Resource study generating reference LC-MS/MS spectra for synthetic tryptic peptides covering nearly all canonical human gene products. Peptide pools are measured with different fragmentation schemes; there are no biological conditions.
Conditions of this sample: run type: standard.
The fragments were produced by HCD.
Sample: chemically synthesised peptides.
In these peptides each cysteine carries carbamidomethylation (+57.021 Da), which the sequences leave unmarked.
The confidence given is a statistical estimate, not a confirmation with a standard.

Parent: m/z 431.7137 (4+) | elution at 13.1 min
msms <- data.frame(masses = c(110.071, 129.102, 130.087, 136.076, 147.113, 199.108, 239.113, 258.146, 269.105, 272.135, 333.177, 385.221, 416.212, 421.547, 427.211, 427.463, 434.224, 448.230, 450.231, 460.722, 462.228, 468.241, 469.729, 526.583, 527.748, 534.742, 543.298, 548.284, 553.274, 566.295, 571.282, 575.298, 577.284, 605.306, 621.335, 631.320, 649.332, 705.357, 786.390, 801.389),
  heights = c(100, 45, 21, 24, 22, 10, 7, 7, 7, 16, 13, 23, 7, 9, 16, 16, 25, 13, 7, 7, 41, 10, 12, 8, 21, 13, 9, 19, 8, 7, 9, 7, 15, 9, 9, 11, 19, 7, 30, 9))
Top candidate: RDLYTHHMVHTGEK, probability 99%
Formula: C74H114N24O22S
Calculated monoisotopic mass: 1722.8260 Da
Precursor mass error: -0.2 ppm
Order not shown by the fragments: R1-D2, G12-E13
Matched peaks: 147.11 y1, 333.18 y3, 434.22 y4, 571.28 y5, 801.39 y7, 469.73 y8^2, 272.14 b2, 385.22 b3, 548.28 b4, 649.33 b5, 786.39 b6, 462.23 b7^2, 527.75 b8^2, 577.28 b9^2, 526.58 b13^3, 129.10 y1-H2O, 130.09 y1-NH3, 258.15 y2-H2O, 416.21 y4-H2O, 553.27 y5-H2O, 460.72 y8-H2O^2, 631.32 b5-H2O, 621.34 a5, 427.21 prec-H2O^4, 239.11 TH internal, 269.11 HM internal, 110.07 imm(H), 136.08 imm(Y), 427.46 prec-H2O^4 13C